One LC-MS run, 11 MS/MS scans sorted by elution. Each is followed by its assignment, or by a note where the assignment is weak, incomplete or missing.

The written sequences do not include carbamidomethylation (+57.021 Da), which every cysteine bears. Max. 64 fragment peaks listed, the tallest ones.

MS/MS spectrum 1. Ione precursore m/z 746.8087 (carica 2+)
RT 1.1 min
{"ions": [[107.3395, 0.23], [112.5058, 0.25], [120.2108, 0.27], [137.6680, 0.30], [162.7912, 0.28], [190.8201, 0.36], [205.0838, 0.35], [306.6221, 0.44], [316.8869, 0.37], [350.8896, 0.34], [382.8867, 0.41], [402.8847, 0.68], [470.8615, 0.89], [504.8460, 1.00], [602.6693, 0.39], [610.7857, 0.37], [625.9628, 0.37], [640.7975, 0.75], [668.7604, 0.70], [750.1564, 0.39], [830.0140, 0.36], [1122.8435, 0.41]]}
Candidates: unknown

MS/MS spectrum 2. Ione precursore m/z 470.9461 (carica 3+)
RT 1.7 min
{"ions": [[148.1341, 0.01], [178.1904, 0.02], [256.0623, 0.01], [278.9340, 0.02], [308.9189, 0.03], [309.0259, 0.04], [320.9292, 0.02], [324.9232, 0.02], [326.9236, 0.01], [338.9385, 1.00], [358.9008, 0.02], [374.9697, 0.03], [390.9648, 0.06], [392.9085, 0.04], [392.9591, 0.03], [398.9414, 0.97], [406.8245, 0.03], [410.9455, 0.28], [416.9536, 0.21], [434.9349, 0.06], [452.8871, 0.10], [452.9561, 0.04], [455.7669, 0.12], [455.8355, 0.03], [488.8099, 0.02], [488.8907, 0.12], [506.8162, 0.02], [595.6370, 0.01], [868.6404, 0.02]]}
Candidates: not identified

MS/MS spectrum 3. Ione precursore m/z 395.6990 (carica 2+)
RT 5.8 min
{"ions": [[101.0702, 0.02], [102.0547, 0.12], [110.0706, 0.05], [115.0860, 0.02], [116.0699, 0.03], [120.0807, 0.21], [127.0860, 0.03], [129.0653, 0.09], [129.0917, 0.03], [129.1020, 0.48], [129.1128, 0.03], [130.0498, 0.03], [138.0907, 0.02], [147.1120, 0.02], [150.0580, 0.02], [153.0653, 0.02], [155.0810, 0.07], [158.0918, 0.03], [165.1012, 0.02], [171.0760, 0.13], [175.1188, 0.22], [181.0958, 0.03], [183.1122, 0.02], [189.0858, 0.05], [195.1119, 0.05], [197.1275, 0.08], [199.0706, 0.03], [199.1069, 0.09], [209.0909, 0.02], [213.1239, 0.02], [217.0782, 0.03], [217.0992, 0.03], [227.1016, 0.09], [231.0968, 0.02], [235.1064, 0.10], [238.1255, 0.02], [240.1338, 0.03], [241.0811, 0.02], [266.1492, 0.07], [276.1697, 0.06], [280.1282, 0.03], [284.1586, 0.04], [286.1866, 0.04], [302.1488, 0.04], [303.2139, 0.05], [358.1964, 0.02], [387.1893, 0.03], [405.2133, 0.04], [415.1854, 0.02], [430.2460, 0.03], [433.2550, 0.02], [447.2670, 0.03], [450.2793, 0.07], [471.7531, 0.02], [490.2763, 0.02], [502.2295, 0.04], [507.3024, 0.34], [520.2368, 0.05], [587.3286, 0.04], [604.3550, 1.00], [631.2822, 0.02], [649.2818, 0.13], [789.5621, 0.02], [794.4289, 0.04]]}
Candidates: no reliable match

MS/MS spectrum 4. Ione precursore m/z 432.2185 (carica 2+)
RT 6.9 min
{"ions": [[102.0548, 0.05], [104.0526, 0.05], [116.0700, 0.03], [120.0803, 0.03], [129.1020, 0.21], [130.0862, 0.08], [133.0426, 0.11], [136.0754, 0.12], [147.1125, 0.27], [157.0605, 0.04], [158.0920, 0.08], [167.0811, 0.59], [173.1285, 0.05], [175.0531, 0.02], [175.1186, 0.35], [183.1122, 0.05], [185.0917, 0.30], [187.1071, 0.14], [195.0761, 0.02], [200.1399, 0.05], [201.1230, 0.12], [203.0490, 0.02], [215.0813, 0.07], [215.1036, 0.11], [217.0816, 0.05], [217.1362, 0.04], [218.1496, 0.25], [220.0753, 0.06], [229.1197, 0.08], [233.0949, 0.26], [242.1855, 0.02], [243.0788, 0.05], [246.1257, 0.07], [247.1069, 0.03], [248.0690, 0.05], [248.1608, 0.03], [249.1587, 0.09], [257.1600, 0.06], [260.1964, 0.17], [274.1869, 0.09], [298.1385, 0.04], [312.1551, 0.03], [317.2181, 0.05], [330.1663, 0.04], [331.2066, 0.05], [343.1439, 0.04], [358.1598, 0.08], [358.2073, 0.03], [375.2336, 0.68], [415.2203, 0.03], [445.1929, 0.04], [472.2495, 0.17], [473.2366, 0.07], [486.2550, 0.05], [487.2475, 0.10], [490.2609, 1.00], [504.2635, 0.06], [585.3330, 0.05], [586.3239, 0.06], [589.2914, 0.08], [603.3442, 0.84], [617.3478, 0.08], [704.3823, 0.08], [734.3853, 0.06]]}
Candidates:
- EMLDTVR [99%]
Calculated monoisotopic mass: 862.4219 Da | Mass error: +0.7 ppm | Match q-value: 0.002
Fragment matches: 490.2609 = y(4) | 603.3442 = y(5) | 375.2336 = y(3) | 175.1186 = y(1) | 233.0949 = a(2) | 472.2495 = y(4)-H2O | 201.1230 = internal TV | 274.1869 = y(2) | 158.0920 = y(1)-NH3 | 229.1197 = internal LD | 473.2366 = y(4)-NH3 | 586.3239 = y(5)-NH3 | 734.3853 = y(6) | 257.1600 = y(2)-NH3 | 102.0548 = a(1) | 585.3330 = y(5)-H2O | 173.1285 = internal TV-CO | 217.0816 = internal DT | 183.1122 = internal TV-H2O | 243.0788 = b(2)-H2O | 104.0526 = Imm-M | 330.1663 = internal LDT | 358.2073 = y(3)-NH3 | 312.1551 = internal LDT-H2O

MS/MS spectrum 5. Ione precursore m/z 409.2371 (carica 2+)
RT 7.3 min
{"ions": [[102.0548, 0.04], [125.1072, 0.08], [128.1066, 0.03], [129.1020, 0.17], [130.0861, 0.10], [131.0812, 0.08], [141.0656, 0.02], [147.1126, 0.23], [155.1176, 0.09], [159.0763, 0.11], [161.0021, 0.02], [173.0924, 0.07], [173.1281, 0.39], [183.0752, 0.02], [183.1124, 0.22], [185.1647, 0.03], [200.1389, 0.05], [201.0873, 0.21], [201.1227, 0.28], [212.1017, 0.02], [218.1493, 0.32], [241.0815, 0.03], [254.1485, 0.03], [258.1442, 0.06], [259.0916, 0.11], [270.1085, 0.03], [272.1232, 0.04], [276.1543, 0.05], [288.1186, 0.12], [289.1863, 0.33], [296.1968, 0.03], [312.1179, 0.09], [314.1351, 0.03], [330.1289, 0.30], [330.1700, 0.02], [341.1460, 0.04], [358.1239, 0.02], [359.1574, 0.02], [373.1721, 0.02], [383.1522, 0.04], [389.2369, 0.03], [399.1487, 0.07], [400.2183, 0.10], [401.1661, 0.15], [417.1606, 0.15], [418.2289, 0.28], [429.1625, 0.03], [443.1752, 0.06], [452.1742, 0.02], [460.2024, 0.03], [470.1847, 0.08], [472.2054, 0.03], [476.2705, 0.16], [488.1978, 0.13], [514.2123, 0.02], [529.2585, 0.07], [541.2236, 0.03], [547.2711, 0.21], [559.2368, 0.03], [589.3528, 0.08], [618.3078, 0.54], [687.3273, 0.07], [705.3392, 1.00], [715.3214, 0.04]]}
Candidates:
- EVISLEK [75%]
- EVLSLEK [10%]
- anything else [15%]
Mass alone cannot separate the I and L versions.
Fragment matches (best match): 201.1227 = a(2) | 147.1126 = y(1) | 129.1020 = y(1)-H2O | 476.2705 = y(4) | 130.0861 = y(1)-NH3 | 589.3528 = y(5) | 258.1442 = y(2)-H2O | 276.1543 = y(2) | 102.0548 = a(1) | 389.2369 = y(3)

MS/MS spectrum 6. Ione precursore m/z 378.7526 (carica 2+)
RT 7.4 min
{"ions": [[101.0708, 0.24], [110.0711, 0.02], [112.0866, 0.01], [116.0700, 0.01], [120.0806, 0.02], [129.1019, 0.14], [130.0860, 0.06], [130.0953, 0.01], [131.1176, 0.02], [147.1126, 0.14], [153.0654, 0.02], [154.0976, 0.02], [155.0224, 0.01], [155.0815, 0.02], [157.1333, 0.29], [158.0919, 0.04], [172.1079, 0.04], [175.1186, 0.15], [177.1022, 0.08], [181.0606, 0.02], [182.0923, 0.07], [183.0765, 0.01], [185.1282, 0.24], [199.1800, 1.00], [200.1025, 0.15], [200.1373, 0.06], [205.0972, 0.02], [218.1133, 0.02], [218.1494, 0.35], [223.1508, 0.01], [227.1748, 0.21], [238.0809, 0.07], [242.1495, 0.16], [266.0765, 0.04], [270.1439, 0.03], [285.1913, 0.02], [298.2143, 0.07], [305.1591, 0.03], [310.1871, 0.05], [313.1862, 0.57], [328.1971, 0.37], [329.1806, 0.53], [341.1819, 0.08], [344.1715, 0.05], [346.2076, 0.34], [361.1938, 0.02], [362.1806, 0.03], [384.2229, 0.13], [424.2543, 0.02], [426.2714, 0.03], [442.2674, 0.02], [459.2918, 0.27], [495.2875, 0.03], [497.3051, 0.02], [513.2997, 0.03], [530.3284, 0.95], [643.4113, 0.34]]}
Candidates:
- LLAIQAK [95%]
Calculated monoisotopic mass: 755.4905 Da | Mass error: +0.2 ppm | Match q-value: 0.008
Fragment matches: 199.1800 = a(2) | 530.3284 = y(5) | 313.1862 = internal AIQ | 329.1806 = y(3)-NH3 | 328.1971 = y(3)-H2O | 218.1494 = y(2) | 346.2076 = y(3) | 643.4113 = y(6) | 157.1333 = internal LA-CO | 459.2918 = y(4) | 185.1282 = internal LA | 101.0708 = Imm-Q | 227.1748 = b(2) | 242.1495 = internal IQ | 200.1025 = internal QA | 147.1126 = y(1) | 129.1019 = y(1)-H2O | 384.2229 = internal AIQA | 298.2143 = b(3) | 130.0860 = y(1)-NH3 | 200.1373 = y(2)-H2O | 172.1079 = internal QA-CO | 513.2997 = y(5)-NH3 | 426.2714 = internal LAIQ | 442.2674 = y(4)-NH3

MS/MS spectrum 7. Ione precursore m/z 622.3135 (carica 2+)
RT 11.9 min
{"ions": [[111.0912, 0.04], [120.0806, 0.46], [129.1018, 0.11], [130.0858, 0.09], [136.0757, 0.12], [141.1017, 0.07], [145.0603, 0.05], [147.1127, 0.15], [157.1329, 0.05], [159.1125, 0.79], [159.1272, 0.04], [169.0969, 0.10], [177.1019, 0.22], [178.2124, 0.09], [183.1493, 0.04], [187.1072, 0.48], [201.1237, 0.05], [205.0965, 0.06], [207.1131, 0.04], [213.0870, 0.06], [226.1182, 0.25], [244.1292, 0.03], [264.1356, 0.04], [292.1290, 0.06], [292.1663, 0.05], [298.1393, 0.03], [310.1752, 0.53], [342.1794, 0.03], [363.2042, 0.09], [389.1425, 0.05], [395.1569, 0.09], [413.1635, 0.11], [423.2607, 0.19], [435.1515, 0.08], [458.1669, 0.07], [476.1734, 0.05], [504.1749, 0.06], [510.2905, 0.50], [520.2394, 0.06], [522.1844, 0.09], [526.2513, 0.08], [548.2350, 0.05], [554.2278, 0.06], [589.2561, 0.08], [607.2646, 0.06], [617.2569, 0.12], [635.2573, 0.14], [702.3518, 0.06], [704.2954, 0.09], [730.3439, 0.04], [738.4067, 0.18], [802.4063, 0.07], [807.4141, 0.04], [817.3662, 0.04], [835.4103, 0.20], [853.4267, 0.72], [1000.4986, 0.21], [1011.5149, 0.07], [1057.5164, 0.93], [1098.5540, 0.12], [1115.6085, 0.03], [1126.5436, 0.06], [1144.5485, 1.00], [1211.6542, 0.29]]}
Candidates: unidentified

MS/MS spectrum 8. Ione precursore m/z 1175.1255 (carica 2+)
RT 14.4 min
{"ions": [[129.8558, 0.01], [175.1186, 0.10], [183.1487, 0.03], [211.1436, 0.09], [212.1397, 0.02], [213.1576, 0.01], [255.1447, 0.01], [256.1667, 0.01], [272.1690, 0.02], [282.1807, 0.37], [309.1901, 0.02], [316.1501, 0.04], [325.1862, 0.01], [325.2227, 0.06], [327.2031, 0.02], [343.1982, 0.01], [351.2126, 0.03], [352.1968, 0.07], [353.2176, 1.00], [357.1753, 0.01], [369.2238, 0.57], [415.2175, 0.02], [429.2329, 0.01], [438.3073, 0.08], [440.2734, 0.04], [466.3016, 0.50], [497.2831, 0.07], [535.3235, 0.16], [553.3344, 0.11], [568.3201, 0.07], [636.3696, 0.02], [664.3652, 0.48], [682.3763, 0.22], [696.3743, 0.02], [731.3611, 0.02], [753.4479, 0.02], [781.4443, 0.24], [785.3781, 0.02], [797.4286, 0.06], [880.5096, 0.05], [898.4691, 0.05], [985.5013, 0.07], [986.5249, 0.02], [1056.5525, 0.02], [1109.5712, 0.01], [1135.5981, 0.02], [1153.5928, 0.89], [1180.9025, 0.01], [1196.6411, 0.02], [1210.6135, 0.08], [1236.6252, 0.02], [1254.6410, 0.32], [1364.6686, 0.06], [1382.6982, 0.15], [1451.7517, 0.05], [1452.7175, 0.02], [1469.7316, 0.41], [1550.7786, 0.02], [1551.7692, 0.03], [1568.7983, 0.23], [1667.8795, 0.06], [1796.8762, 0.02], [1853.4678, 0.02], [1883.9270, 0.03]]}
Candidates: no reliable match

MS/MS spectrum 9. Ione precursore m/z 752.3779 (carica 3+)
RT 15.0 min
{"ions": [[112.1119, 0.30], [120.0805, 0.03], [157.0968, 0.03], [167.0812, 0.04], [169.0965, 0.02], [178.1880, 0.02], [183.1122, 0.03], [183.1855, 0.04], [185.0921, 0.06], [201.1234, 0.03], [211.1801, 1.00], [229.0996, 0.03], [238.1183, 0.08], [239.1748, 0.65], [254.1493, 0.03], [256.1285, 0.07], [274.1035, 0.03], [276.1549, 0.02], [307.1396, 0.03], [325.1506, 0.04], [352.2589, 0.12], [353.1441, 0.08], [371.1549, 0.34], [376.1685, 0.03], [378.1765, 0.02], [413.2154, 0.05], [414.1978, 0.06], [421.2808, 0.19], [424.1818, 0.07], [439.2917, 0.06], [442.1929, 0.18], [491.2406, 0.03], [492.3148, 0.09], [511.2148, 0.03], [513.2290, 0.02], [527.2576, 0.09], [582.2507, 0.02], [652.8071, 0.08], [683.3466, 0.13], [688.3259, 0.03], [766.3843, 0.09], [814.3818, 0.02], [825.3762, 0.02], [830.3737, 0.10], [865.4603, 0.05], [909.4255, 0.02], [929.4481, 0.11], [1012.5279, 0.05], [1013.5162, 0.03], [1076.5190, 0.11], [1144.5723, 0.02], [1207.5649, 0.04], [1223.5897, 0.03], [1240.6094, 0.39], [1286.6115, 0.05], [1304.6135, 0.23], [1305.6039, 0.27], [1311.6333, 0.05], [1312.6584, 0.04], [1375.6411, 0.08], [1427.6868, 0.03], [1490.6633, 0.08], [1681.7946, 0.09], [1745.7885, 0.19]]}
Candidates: unidentified

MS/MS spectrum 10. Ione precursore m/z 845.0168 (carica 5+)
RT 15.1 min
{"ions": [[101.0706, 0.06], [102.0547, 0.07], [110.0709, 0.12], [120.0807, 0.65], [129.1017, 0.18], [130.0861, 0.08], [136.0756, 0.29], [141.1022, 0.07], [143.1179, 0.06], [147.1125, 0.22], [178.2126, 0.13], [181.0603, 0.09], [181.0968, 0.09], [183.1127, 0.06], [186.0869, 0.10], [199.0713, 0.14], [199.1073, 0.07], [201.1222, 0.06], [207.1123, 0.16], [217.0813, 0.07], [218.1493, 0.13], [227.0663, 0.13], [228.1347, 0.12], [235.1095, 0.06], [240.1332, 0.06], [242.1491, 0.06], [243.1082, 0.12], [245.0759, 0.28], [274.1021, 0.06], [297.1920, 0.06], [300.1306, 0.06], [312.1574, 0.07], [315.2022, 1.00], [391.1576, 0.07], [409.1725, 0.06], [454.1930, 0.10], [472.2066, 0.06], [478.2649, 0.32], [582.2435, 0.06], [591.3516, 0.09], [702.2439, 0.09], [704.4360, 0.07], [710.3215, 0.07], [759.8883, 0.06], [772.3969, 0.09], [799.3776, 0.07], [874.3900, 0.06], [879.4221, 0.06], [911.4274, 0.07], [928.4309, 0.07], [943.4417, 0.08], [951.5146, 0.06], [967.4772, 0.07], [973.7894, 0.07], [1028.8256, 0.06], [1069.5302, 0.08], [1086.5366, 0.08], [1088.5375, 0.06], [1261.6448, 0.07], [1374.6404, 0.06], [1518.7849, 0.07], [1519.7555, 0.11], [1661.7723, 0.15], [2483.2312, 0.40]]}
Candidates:
- EDLNQGILQQFEHWPHICTVEKPCSGGQDLLLYPAK [90%]
Calculated monoisotopic mass: 4220.0459 Da | Mass error: +0.4 ppm | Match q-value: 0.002
Fragment matches: 315.2022 = y(3) | 120.0807 = Imm-F | 2483.2312 = y(22) | 478.2649 = y(4) | 136.0756 = Imm-Y | 245.0759 = b(2) | 147.1125 = y(1) | 129.1017 = y(1)-H2O | 227.0663 = b(2)-H2O | 218.1493 = y(2) | 228.1347 = internal LN | 243.1082 = internal NQ | 110.0709 = Imm-H | 186.0869 = internal QG | 454.1930 = b(4)-H2O | 591.3516 = y(5) | 130.0861 = y(1)-NH3 | 102.0547 = a(1) | 1518.7849 = y(14) | 217.0813 = a(2) | 704.4360 = y(6) | 300.1306 = internal NQG | 101.0706 = Imm-Q | 759.8883 = y(14)²⁺ | 242.1491 = internal LQ | 472.2066 = b(4) | 201.1222 = y(2)-NH3 | 297.1920 = y(3)-H2O | 582.2435 = b(5)-H2O

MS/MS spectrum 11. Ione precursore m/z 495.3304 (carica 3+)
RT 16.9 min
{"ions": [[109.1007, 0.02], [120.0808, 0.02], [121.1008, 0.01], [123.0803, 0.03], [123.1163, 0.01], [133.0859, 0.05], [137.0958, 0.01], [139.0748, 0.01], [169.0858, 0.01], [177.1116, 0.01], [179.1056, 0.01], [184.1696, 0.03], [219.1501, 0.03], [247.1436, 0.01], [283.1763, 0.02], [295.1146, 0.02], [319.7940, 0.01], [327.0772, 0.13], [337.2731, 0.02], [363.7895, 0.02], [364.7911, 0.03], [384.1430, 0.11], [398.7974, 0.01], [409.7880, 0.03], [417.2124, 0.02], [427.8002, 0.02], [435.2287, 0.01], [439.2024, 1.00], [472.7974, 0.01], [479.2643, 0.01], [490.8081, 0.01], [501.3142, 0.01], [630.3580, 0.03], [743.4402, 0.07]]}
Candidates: unknown

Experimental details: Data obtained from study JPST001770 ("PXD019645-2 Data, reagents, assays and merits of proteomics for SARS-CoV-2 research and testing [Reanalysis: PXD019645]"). Proteins were proteolysed with trypsin. Instrument: Orbitrap Fusion Lumos.